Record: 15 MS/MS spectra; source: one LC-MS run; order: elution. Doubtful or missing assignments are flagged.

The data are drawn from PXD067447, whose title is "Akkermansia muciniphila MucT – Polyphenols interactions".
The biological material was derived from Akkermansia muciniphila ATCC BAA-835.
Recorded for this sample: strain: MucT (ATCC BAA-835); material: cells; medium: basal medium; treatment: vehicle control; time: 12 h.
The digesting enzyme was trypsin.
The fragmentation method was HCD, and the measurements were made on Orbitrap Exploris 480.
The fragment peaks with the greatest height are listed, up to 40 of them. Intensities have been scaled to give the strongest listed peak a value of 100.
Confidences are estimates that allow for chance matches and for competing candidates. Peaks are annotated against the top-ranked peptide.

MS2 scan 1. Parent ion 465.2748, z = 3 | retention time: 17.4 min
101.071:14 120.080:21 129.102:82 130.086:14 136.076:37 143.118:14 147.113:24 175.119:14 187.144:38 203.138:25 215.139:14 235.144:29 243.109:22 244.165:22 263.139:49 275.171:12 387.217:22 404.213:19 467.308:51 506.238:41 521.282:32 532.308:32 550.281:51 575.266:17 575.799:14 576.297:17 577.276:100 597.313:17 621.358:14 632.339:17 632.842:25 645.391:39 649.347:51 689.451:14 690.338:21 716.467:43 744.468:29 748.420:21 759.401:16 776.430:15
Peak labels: 129.10: y1-18 | 130.09: y1-17 | 136.08: imm. Y | 147.11: y1 | 275.17: y3 | 387.22: b3 | 404.21: y4 | 532.31: y5 | 550.28: b4 | 621.36: a5 | 645.39: y6 | 649.35: b5 | 744.47: y7 | 748.42: b6
Match: RMVYVVLKEGAK selected as M+1
Confidence in the match: confident

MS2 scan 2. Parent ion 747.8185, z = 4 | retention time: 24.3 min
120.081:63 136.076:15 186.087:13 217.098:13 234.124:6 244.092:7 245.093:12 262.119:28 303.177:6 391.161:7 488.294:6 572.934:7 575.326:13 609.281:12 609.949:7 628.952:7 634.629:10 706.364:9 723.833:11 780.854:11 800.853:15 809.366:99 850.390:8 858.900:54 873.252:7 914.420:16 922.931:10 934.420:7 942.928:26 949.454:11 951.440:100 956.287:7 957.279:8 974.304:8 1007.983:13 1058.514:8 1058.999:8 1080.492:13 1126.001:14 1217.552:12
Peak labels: 120.08: imm. F | 136.08: imm. Y | 234.12: a2 | 245.09: b2-17 | 262.12: b2 | 303.18: y3 | 391.16: b3 | 488.29: y5 | 575.33: y6 | 706.36: y7 | 949.45: y9 | 1080.49: y10
Match: FNEDCYCT[Dehydrated]IGQVGNTQH[Oxidation]MNEMSGKAGR
Confidence in the match: doubtful
Lower-ranked matches: FNEDCYCT[Dehydrated]IGQVGNTQHM[Oxidation]NEMSGKAGR (doubtful); FNEDCYCTIGQVGNT[Dehydrated]QHM[Oxidation]NEMSGKAGR (doubtful)
These differ only in where the modification sits.

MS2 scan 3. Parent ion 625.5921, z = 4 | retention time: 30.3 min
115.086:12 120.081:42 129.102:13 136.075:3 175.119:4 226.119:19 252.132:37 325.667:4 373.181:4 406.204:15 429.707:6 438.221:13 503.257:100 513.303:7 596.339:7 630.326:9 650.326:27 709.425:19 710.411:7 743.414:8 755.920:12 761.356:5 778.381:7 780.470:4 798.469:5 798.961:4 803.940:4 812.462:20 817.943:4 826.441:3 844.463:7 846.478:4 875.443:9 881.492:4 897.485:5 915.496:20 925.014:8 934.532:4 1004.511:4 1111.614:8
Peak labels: 120.08: imm. F | 175.12: y1 | 226.12: int. PQ | 252.13: y5(2+) | 325.67: y6(2+) | 406.20: y4 | 429.71: y8-17(2+) | 438.22: y8(2+) | 503.26: y5 | 596.34: int. PVKAAE | 630.33: b5 | 650.33: y6 | 743.41: b6 | 755.92: b14(2+) | 761.36: y7-17 | 778.38: y7 | 803.94: b15-17(2+) | 812.46: b15(2+) | 826.44: b7-18 | 844.46: b7 | 875.44: y8 | 897.49: b8-18 | 915.50: b8 | 925.01: b17(2+) | 1111.61: b10
Match: KMQEILTAPVKAAELPQFPGSSR selected as M+1
Confidence in the match: confident

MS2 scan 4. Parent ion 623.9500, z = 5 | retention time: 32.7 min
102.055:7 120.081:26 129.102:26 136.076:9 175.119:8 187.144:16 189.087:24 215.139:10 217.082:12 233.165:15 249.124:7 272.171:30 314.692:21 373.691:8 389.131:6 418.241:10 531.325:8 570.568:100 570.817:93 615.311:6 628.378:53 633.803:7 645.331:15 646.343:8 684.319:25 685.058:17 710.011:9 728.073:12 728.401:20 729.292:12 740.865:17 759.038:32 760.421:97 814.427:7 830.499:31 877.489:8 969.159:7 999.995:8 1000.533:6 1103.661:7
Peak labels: 102.06: imm. E | 175.12: y1 | 215.14: a2 | 249.12: b4-17(2+) | 314.69: y6(2+) | 418.24: y4 | 531.33: y5 | 628.38: y6 | 830.50: b14(2+) | 877.49: b7 | 1103.66: b9
Match: IEDRHLILLKDTLVPGSVSGEDVPLTAAR selected as M+1
Confidence in the match: fairly confident

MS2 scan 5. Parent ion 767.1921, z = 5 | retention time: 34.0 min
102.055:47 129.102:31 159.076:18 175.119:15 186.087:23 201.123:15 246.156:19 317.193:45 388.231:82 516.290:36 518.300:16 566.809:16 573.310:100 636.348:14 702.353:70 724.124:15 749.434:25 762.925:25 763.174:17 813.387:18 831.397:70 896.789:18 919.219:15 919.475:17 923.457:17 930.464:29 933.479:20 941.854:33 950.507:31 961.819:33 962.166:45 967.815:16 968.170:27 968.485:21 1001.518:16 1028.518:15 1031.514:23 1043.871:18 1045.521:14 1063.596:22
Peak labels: 102.06: imm. E | 159.08: b2 | 175.12: y1 | 186.09: int. GQ | 201.12: int. LS | 246.16: y2 | 317.19: y3 | 388.23: y4 | 516.29: y5 | 566.81: b12-18(2+) | 573.31: y6 | 636.35: b6 | 702.35: y7 | 749.43: b7 | 813.39: y8-18 | 831.40: y8 | 896.79: b26(3+) | 930.46: y9 | 933.48: b10-17 | 950.51: b10 | 1031.51: y10 | 1045.52: b20(2+) | 1063.60: b11
Match: TGNLLHLSGGISVN[Deamidated]GDDKYFGKVGQELTVEEGQAAAR
Confidence in the match: tentative
Lower-ranked matches: TGNLLHLSGGISVNGEDKYFGKVGQDLTVEEGQAAAR selected as M+1 (doubtful); TGNLLHLSGGISVNGDDKYFGKVGQELTVEEGQAAAR selected as M+1 (doubtful)

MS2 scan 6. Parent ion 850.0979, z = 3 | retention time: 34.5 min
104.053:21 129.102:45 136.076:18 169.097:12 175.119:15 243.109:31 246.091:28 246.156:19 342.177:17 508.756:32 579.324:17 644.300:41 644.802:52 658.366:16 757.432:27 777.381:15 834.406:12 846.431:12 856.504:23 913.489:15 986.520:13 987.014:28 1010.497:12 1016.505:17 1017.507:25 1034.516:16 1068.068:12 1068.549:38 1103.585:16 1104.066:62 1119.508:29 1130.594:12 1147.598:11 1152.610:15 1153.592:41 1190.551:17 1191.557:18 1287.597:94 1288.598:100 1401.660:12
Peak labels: 136.08: imm. Y | 175.12: y1 | 243.11: b2 | 246.16: y2 | 342.18: b3 | 508.76: y10(2+) | 913.49: y17(2+) | 987.01: y18(2+) | 1016.51: y10 | 1068.55: y19(2+) | 1104.07: y20(2+) | 1153.59: y21(2+)
Match: NQVAYFESINRPLIAQ[Deamidated]AEAADAR
Confidence in the match: leaning

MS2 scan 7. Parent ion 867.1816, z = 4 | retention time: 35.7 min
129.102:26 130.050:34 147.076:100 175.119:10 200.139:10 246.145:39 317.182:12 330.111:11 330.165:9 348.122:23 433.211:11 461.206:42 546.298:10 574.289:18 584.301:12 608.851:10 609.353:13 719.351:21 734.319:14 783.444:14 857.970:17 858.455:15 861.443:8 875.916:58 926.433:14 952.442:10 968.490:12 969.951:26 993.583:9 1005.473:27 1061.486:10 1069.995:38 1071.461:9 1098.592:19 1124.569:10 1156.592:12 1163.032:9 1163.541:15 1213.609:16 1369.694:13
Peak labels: 175.12: y1 | 200.14: b2 | 719.35: y12(2+) | 783.44: b7 | 861.44: y7 | 875.92: y15(2+) | 926.43: y16(2+) | 969.95: y17(2+) | 993.58: b9 | 1005.47: y18(2+) | 1061.49: y19-17(2+) | 1070.00: y19(2+) | 1163.03: y21(2+) | 1163.54: y21(2+) M+1
Match: AKPIMLEPIM[Oxidation]SVEASTPTDYQGDIMGDLNRR selected as M+1
Confidence in the match: fairly confident

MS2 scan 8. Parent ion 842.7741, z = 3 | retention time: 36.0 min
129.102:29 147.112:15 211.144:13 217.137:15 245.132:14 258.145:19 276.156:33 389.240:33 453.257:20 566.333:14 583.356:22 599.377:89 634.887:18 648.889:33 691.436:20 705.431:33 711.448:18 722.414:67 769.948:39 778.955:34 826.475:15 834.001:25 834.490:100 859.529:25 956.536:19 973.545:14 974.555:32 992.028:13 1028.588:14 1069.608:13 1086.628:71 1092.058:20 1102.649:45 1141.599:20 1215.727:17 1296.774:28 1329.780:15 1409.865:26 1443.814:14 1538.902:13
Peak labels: 217.14: a2 | 245.13: b2 | 992.03: y16(2+) | 1092.06: y18(2+) | 1141.60: y19(2+)
Match: IMVAEAVDLKKEC[Propionamide]YFAILQDR
Confidence in the match: doubtful
Lower-ranked matches: MILGLGVESSFDLDRFEILNEK selected as M+1 (doubtful)
More than one sequence is compatible with the scan.

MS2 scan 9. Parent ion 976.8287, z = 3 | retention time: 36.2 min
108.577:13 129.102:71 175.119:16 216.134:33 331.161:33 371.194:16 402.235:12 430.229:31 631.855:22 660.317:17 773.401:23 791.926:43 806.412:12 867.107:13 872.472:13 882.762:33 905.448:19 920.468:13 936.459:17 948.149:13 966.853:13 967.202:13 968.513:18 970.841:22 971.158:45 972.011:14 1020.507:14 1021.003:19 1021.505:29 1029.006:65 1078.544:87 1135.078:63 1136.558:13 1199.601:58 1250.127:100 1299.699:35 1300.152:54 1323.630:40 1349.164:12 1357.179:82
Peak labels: 175.12: y1 | 216.13: b2 | 331.16: b3 | 402.24: a4 | 430.23: b4 | 660.32: b6 | 773.40: b7 | 791.93: y14(2+) | 872.47: b8 | 936.46: y16(2+) | 968.51: b9-18 | 971.16: parent-17(3+) | 1029.01: y18(2+) | 1078.54: y19(2+) | 1135.08: y20(2+) | 1199.60: y21(2+) | 1250.13: y22(2+) | 1357.18: y24(2+)
Match: SKDVTEIVNAC[Propionamide]DAGREGELIFHNLAR
Confidence in the match: doubtful

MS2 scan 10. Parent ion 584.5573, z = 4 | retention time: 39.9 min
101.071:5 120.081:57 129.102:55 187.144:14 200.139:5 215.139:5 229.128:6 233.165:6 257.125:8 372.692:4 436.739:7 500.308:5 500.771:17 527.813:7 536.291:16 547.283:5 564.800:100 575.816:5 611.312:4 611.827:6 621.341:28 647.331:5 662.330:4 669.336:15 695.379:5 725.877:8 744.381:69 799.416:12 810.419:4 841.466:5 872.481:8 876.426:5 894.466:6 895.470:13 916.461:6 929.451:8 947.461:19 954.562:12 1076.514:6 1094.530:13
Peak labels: 120.08: imm. F | 200.14: int. AK | 229.13: y2-17 | 257.13: int. GAGA | 372.69: y7(2+) | 436.74: y8(2+) | 500.77: y10(2+) | 536.29: y11(2+) | 564.80: y12(2+) | 621.34: y13(2+) | 647.33: y6 | 744.38: y7 | 872.48: y8 | 876.43: b7 | 929.45: b8-18 | 947.46: b8 | 1076.51: b9-18 | 1094.53: b9
Match: EGVKWFEAFLGAGAKPC[Propionamide]GLGAR
Confidence in the match: doubtful

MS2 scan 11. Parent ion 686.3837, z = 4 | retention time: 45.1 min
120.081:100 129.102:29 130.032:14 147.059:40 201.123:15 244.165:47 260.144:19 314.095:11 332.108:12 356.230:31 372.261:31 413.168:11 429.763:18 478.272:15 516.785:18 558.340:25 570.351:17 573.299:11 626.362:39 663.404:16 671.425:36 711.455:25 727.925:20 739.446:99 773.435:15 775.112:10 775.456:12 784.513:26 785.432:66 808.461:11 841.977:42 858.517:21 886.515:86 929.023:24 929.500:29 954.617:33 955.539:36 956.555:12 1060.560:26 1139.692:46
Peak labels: 120.08: imm. F | 129.10: y1-18 | 244.17: y2 | 332.11: int. DES | 372.26: y3 | 558.34: y4 | 570.35: y10(2+) | 626.36: b6 | 663.40: y12(2+) | 671.43: y5 | 711.46: a7 | 727.93: y13(2+) | 739.45: b7 | 784.51: y6 | 785.43: y14(2+) | 841.98: y15(2+) | 858.52: a8 | 886.52: b8 | 954.62: y8 | 1060.56: b9 | 1139.69: y10
Match: LGRELGLFC[Propionamide]IDESVGQGLILWKPK
Confidence in the match: fairly confident

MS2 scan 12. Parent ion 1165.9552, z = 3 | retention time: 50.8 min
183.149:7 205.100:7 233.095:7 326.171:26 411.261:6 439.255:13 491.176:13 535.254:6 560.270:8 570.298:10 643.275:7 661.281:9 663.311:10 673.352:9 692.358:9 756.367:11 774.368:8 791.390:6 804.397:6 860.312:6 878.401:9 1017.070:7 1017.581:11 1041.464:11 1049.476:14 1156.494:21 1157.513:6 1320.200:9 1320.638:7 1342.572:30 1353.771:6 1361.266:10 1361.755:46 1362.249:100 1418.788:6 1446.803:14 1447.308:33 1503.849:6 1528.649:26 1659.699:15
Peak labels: none
Match: not identified

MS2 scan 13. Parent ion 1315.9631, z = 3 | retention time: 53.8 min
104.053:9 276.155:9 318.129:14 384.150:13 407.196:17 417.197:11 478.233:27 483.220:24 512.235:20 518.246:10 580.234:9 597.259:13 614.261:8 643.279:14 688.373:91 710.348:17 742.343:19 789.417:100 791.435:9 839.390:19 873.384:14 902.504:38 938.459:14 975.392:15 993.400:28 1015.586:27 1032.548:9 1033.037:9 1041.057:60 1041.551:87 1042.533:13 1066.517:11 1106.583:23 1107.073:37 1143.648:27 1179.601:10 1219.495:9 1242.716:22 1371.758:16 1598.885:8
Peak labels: none
Match: no reliable match

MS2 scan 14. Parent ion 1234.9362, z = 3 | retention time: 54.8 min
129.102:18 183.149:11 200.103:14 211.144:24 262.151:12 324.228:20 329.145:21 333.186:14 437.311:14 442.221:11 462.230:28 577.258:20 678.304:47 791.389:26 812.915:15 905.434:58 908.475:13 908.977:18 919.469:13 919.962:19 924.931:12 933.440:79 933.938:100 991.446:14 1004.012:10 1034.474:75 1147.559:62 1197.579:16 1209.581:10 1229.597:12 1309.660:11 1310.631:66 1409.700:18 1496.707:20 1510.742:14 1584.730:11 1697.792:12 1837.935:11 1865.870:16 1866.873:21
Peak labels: none
Match: no confident match

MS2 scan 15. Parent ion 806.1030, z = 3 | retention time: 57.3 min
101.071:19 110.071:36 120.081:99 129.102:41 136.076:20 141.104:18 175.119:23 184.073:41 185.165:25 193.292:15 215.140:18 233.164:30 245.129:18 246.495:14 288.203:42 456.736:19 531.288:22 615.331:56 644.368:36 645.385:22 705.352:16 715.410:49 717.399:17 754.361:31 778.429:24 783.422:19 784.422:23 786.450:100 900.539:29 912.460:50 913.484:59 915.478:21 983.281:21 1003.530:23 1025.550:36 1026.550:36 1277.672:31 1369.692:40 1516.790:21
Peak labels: 101.07: imm. Q | 120.08: imm. F | 175.12: y1 | 288.20: y2 | 456.74: b8(2+) | 531.29: y4 | 615.33: b5 | 644.37: y5 | 715.41: y6 | 783.42: b7 | 784.42: b7 M+1 | 786.45: y7 | 912.46: b8 | 1025.55: b9 | 1026.55: b9 M+1
Match: DRIMVPAEILDDFIAALQDIR selected as M+2
Confidence in the match: confident